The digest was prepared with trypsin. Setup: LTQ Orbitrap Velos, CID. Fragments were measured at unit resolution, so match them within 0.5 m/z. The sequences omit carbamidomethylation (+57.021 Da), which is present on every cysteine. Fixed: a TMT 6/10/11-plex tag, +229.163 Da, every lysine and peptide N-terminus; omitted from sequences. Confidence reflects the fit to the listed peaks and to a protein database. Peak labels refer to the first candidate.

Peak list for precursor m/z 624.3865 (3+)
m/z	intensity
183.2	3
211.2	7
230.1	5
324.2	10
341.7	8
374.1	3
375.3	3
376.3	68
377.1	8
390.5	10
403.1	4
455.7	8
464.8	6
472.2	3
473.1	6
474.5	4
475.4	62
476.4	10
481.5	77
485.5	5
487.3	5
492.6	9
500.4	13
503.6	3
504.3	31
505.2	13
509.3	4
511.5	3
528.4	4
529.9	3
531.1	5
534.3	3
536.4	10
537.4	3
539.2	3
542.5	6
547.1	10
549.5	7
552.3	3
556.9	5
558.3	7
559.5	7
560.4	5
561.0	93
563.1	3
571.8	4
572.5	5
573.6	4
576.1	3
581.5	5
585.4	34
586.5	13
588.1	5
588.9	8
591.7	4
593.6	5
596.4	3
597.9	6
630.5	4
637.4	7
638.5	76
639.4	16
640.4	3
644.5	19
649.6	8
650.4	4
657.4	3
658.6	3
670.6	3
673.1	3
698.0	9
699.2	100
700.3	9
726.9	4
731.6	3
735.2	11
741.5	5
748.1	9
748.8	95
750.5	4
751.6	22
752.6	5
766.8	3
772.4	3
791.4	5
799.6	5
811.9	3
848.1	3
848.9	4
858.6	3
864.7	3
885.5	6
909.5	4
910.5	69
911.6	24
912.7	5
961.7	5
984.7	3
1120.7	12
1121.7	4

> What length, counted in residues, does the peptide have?
It contains 12 residues.

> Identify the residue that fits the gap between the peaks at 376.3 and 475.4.
The gap equals 99.1 and corresponds to valine (V), which has a residue mass of 99.1.

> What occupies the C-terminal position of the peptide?
Lysine (K)

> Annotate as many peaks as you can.
| m/z | ion |
|---|---|
| 341.7 | b4++ |
| 376.3 | y1 |
| 377.1 | y1 iso1 |
| 475.4 | y2 |
| 476.4 | y2 iso1 |
| 481.5 | y6++ |
| 504.3 | b7++ |
| 547.1 | y7++ |
| 561.0 | b8++ |
| 585.4 | b3 |
| 586.5 | b3 iso1 |
| 638.5 | y3 |
| 639.4 | y3 iso1 |
| 699.2 | b10++ |
| 748.8 | b11++ |
| 751.6 | y4 |
| 752.6 | y4 iso1 |
| 864.7 | y5 |
| 910.5 | b6 |
| 911.6 | b6 iso1 |
| 961.7 | y6 |
| 1120.7 | b8 |
| 1121.7 | b8 iso1 |

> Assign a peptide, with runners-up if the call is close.
ELLPPMPIIYVK, probability 99%

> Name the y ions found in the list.
y1, y2, y3, y4, y5, y6 and y7.

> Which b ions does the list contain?
b3, b4, b6, b7, b8, b10 and b11.